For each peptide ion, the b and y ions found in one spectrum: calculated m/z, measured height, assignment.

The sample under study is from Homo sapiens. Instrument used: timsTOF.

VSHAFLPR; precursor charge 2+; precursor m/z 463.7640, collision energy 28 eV
272.172	60	y2
385.256	100	y3
395.204	27	b4
603.361	22	y5
740.420	15	y6
752.409	36	b7
827.452	26	y7

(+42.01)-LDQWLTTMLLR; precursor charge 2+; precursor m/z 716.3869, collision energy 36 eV
271.129	39	b2
399.187	100	b3
401.287	56	y3
532.328	23	y4
585.267	64	b4
633.375	90	y5
698.351	33	b5
734.423	91	y6
799.398	41	b6
847.507	25	y7
1033.586	94	y8
1161.645	33	y9
1276.672	43	y10

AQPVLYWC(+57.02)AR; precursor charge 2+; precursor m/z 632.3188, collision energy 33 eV
396.224	30	b4
406.187	25	y3
509.308	30	b5
592.266	37	y4
672.372	21	b6
755.329	62	y5
868.413	100	y6
967.482	41	y7
1064.535	90	y8

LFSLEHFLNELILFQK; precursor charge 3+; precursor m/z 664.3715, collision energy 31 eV
422.240	89	y3
535.324	48	y4
615.811	95	b10²⁺
648.408	50	y5
727.377	100	b6
761.492	90	y6
865.977	79	y14²⁺
874.446	41	b7
939.512	88	y15²⁺
1004.578	71	y8
1230.615	69	b10

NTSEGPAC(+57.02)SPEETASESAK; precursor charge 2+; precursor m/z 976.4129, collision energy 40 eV
305.182	68	y3
432.173	100	b4
489.194	70	b5
592.294	34	y6
657.284	35	b7
693.341	35	y7
817.315	56	b8
822.384	22	y8
904.346	28	b9
1048.479	29	y10
1135.511	29	y11
1431.569	25	b14
1463.632	30	y14
1520.653	56	y15

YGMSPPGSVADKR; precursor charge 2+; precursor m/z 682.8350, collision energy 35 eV
303.214	44	y2
352.133	100	b3
439.165	99	b4
489.278	99	y4
633.270	36	b6
675.378	48	y6
829.453	52	y8
926.505	75	y9
1013.537	94	y10
1062.456	31	b11

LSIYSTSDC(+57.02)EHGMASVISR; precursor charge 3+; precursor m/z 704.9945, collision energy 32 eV
262.151	63	y2
314.207	86	b3
474.303	46	y4
477.271	51	b4
561.336	64	y5
681.300	55	y12²⁺
724.816	50	y13²⁺
763.413	76	y7
775.340	37	y14²⁺
818.856	100	y15²⁺
820.435	60	y8
900.388	81	y16²⁺
956.930	55	y17²⁺
957.493	25	y9
1000.446	53	y18²⁺

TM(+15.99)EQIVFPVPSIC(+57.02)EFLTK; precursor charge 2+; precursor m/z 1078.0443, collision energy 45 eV
249.090	96	b2
506.192	93	b4
619.276	100	b5
718.344	65	b6
865.412	81	b7
1061.534	66	b9
1094.555	35	y9
1290.676	75	y11

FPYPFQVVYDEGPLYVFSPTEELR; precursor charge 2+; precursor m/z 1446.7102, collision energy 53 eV
408.192	100	b3
744.389	66	y6
831.421	68	y7
1141.572	56	b9
1507.779	32	y13

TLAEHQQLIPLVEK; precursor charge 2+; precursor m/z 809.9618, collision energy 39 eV
215.139	44	b2
276.155	69	y2
375.224	47	y3
552.278	37	b5
585.361	100	y5
680.336	37	b6
698.445	29	y6
808.395	69	b7
811.529	37	y7
921.479	70	b8
939.587	21	y8
1034.563	66	b9
1067.646	40	y9
1204.705	32	y10
1244.700	14	b11
1333.747	55	y11
1343.768	47	b12
1472.811	32	b13

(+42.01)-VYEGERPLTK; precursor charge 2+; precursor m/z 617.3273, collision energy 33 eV
305.150	35	b2
434.192	32	b3
458.297	24	y4
491.214	25	b4
614.398	25	y5
743.441	24	y6
776.357	39	b6
800.462	100	y7
873.410	18	b7
929.505	75	y8
986.494	18	b8
1087.542	14	b9
1092.568	54	y9

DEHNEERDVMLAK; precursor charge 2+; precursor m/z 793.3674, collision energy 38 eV
218.150	48	y2
331.234	48	y3
462.274	100	y4
496.179	42	b4
561.343	48	y5
625.221	30	b5
676.370	60	y6
754.264	47	b6
832.471	22	y7
910.365	29	b7
961.514	23	y8
1025.392	28	b8
1090.556	46	y9
1124.460	42	b9
1204.599	33	y10
1255.501	17	b10
1341.658	38	y11
1368.585	28	b11
1439.622	27	b12